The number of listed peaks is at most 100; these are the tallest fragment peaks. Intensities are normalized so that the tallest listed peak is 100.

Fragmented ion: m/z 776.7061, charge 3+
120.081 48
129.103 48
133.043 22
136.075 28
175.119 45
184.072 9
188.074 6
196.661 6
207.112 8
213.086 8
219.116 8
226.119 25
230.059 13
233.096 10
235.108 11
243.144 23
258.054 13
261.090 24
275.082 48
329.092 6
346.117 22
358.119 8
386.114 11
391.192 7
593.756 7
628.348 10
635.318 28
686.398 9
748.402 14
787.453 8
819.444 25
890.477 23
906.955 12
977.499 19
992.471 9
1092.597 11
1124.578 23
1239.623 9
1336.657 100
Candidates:
- C(+57.02)NAGLSFNKPDFSAALMLTDR, 99%
Mods: carbamidomethylation on C1 | Elemental formula: C100H158N28O32S2 | Explained intensity: 69% | Cleavages seen: 12 of 20 | Protein match: Voltage-dependent anion-selective channel protein (LOC101250902, A0A3Q7H489) | Protein positions: 158-178 | Species: Solanum lycopersicum | Measured neutral mass: 2327.096 Da | Order not shown by the fragments: C1-N2, G4-L5, S6-K9, P10-D11, M17-L18, T19-D20
Peak labels: imm(F) 120.081; a1 133.043; y1 175.119; int. SF-CO 207.112; int. PD 213.086; int. SF 235.108; int. NK 243.144; b2-NH3 258.054; b2 275.082; b3-NH3 329.092; b3 346.117; b4-NH3 386.114; y3 391.192; y5 635.318; y6 748.402; y7 819.444; y8 890.477; y16 2+ 906.955; y9 977.499; b9 992.471; y10 1124.578; y12 1336.657

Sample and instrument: The material is from Solanum lycopersicum. The protease used was trypsin. The mass spectrometer used for acquisition was Q Exactive.